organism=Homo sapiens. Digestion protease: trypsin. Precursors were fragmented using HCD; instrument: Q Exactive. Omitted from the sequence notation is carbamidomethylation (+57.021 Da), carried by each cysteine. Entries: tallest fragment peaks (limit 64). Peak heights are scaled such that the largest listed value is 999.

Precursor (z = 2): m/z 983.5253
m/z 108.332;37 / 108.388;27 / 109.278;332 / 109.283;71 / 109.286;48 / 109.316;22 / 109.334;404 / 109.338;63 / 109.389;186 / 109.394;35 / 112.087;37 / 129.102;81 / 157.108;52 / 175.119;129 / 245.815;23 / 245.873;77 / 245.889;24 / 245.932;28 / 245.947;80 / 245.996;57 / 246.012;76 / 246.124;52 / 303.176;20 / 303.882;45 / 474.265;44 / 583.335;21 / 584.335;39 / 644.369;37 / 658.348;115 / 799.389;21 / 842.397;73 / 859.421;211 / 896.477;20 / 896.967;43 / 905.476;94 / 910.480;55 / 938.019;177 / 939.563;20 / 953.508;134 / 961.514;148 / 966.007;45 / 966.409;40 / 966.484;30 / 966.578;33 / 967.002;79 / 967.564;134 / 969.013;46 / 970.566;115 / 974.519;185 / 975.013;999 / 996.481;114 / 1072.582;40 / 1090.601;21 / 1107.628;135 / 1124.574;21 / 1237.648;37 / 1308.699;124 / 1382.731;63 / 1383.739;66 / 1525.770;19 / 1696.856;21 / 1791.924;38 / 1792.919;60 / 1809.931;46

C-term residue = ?
R = arginine.

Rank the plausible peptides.
RITASEALKHPWICQR, probability 99%

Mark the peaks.
175.119 [y1 +R]; 303.176 [y2 +Q]; 859.421 [y6]; 996.481 [y7 +H]; 1124.574 [y8 +K]; 1237.648 [y9 +L]; 1308.699 [y10 +A]; 1696.856 [y14]; 1809.931 [y15 +I]; 905.476 [y15++]; 658.348 [b6]; 970.566 [b9 +ALK]; 1107.628 [b10 +H]; 1791.924 [b15]; 896.477 [b15++]; 157.108 [y1-H2O]; 842.397 [y6-NH3]; 1792.919 [y15-NH3]; 896.967 [y15-NH3++]; 1090.601 [b10-NH3]; 974.519 [precursor-H2O++]; 975.013 [precursor-NH3++]; 112.087 [R-NH3 immonium]